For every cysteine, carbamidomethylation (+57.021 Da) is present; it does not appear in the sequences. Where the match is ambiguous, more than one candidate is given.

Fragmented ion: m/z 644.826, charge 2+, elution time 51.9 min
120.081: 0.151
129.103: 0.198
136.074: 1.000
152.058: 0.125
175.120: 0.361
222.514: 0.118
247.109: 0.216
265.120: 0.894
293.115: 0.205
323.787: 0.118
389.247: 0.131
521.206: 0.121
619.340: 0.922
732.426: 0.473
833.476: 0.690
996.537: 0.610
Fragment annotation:
- 175.12: y1 +R
- 389.25: y3 +LT
- 619.34: y5 +TE
- 732.43: y6 +I
- 833.48: y7 +T
- 996.54: y8 +Y
- 293.12: b2 +EY
- 265.12: a2
- 136.07: Y immonium
Candidates, best first:
1. EYYTITELTR, 99%
Molecular formula: C58H89N13O20; Monoisotopic mass: 1287.6347 Da; Cleavages seen: 6 of 9; Protein match: Transcriptional regulator, hypothetical (BruAb1_1185, Q57CW1); Organism: Brucella abortus; Stretches of unproven order: E1-Y2, T6-E7, L8-T9

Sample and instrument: This one is from Brucella abortus. Brucella abortus was exposed for 3 h to seven single stresses (serum, nutrient starvation, acid/heat/salt/osmotic, peroxide/nitric oxide, oxygen deficiency, iron limitation, polymyxin B) and a combined multi-stress, then compared with a control grown in tryptic soy broth. Label-free proteomics quantified the proteome changes, with two biological and two technical replicates per condition. The sample: strain: 104-M; material: cells. Protease for the digest: trypsin. These spectra were measured on Q Exactive.